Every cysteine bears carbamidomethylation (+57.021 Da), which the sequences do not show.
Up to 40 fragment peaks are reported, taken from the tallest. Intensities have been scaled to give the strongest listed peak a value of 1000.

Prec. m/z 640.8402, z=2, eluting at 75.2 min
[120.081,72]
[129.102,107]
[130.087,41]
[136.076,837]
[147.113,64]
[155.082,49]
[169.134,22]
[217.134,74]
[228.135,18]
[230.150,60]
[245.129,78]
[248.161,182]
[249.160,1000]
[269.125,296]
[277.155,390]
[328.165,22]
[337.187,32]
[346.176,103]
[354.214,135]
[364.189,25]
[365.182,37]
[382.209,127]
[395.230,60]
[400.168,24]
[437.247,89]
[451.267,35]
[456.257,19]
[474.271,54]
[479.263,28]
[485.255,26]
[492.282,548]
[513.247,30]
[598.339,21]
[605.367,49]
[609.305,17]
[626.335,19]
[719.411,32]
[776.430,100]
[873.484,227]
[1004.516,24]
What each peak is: 120.081 [imm F] | 129.102 [y1-18] | 130.087 [y1-17] | 136.076 [imm Y] | 147.113 [y1] | 155.082 [int PG] | 217.134 [int PF-28] | 228.135 [int NL] | 230.150 [y2-18] | 245.129 [int PF] | 248.161 [y2] | 249.160 [a2] | 269.125 [int PGN] | 277.155 [b2] | 328.165 [int PFT-18] | 346.176 [int PFT] | 382.209 [int PGNL] | 395.230 [y3] | 400.168 [int MPGN] | 437.247 [y8^2] | 474.271 [y4-18] | 479.263 [int PGNLP] | 492.282 [y4] | 605.367 [y5] | 626.335 [int PGNLPF] | 719.411 [y6] | 776.430 [y7] | 873.484 [y8] | 1004.516 [y9]
Best match: YLMPGNLPFTK [secure]
Mass error: +1.8 ppm
Bond coverage: 9 of 10
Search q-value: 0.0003
Protein: Glutamate mutase epsilon subunit (glmE, Q73KI2)
Protein's organism: Treponema denticola

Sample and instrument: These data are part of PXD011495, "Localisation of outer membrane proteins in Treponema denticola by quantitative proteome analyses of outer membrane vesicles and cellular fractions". Sample species: Treponema denticola ATCC 35405. Sample conditions: strain: ATCC 35405. The peptides come from proteins digested with trypsin. Spectra were acquired by HCD fragmentation; the instrument was Q Exactive.